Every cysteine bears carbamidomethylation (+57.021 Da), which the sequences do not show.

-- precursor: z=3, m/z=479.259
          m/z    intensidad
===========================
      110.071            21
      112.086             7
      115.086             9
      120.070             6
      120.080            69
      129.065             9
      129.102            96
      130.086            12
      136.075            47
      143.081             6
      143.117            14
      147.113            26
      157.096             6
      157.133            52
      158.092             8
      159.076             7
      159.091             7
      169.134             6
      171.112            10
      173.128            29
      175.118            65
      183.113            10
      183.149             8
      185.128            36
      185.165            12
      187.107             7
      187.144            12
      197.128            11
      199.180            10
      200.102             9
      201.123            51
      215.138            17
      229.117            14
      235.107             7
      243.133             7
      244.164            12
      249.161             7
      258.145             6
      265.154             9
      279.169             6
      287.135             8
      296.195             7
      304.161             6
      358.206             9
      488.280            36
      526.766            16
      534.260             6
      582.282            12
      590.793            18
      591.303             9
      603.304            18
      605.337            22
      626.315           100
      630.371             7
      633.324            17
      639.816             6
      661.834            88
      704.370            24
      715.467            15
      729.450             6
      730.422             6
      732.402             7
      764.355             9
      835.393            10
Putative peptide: no confident match

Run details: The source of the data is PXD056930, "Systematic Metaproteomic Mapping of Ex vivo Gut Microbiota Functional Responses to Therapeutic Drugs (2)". Recorded for this sample: organism: human gut metagenome; material: feces (ex vivo cultured gut microbiota). The protease here was trypsin. The measurements used Orbitrap Exploris 480 as the mass spectrometer and HCD for fragmentation.